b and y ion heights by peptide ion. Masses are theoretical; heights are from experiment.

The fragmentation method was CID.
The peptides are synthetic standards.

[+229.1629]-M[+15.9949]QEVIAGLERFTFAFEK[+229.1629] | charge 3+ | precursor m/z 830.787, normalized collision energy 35
(376.276;100) y1
(1058.043;82) b16++
(637.858;64) y8++
(929.027;62) y14++
(652.387;46) y3
(993.549;46) y15++
(723.424;39) y4
(879.493;36) y13++
(787.432;34) y11++
(870.492;34) y5
(686.876;29) b10++
(733.375;29) b4
(1118.608;27) y7
(505.264;26) b2
(919.987;24) b14++
(971.540;24) y6
(377.206;21) b1
(1216.645;21) b9
(758.922;19) y10++
(634.307;17) b3
(846.459;17) b5
(917.496;17) b6
(760.411;16) b11++
(822.951;15) y12++
(974.518;13) b7
(1087.602;11) b8
(884.469;7) b13++
(702.380;6) y9++
(486.274;4) y6++
(1644.895;3) y12
(362.216;1) y4++
(1274.709;1) y8
(1620.862;1) b12

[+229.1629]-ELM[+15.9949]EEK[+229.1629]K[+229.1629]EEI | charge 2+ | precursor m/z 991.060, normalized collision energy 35
(860.992;100) b8++
(877.417;65) b5
(925.513;54) b9++
(811.957;29) y9++
(1104.703;25) y5
(1233.745;19) y6
(796.470;17) b7++
(748.375;12) b4
(359.213;10) b1
(747.445;10) y4
(1234.675;10) b6
(472.297;8) b2
(617.376;8) y6++
(1362.788;8) y7
(552.855;6) y5++
(681.898;4) y7++
(755.415;4) y8++
(1509.823;4) y8
(1622.907;4) y9
(617.841;2) b6++
(619.332;2) b3

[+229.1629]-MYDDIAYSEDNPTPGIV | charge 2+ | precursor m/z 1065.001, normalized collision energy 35
(1744.757;100) b13
(1101.512;92) b7
(1028.490;68) y10
(1546.657;58) b11
(385.245;47) y4
(583.345;39) y6
(941.457;37) y9
(938.449;34) b6
(867.412;32) b5
(1188.544;18) b8
(1191.553;18) y11
(754.328;16) b4
(1432.614;16) b10
(1317.587;13) b9
(697.388;11) y7
(812.415;11) y8
(1262.590;11) y12
(639.301;5) b3
(1490.701;5) y14
(1375.674;3) y13

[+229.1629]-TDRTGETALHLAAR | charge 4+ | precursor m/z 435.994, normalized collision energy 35
(587.817;100) b9++
(430.277;24) y4
(317.193;22) y3
(531.275;17) b8++
(284.172;16) y5++
(656.346;15) b10++
(475.595;7) b11+++
(567.336;7) y5
(446.245;5) b2
(175.119;4) y1
(301.677;3) b3++
(426.756;3) y8++
(445.232;3) b6++
(522.953;3) b13+++
(246.156;2) y2
(251.157;2) y7+++
(437.900;2) b10+++
(495.756;2) b7++
(570.312;2) y11++
(499.274;1) b12+++

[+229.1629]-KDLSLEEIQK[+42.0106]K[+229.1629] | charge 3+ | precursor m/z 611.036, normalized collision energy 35
(728.416;100) b10++
(376.276;67) y1
(579.334;48) b8++
(546.381;31) y2
(674.440;26) y3
(643.364;23) b9++
(522.792;18) b7++
(523.308;14) y6++
(394.266;10) y4++
(737.422;7) y10++
(787.524;7) y4
(458.271;6) b6++
(679.908;6) y9++
(1044.578;6) b7
(337.724;5) y3++
(473.292;5) b2
(673.408;5) b4
(586.376;4) b3
(786.492;4) b5
(915.535;4) b6
(916.567;4) y5
(1045.609;3) y6
(1157.661;3) b8
(1158.693;2) y7
(273.694;1) y2++
(358.265;1) b1

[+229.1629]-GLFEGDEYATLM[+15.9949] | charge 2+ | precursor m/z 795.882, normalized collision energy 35
(1211.578;100) b9
(1312.626;70) b10
(1425.710;70) b11
(977.478;45) b7
(1140.541;45) b8
(380.185;35) y3
(279.137;30) y2
(451.222;15) y4
(614.285;15) y5
(547.344;10) b3
(676.387;10) b4
(848.435;10) b6

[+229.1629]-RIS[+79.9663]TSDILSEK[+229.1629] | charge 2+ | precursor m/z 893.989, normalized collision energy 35
(818.518;100) y5
(854.433;75) b5
(706.355;47) b10++
(969.460;47) b6
(705.434;39) y4
(376.276;34) y1
(1121.625;26) y8
(386.271;22) b1
(592.350;22) y3
(1020.577;21) y7
(767.401;17) b4
(505.318;14) y2
(1411.703;14) b10
(933.545;13) y6
(1082.544;13) b7
(1288.624;13) y9
(1195.629;9) b8
(499.355;8) b2
(1401.708;6) y10
(485.234;3) b6++
(666.354;3) b3
(701.357;2) y10++
(1282.661;2) b9
(561.316;1) y8++
(598.318;1) b8++
(644.815;1) y9++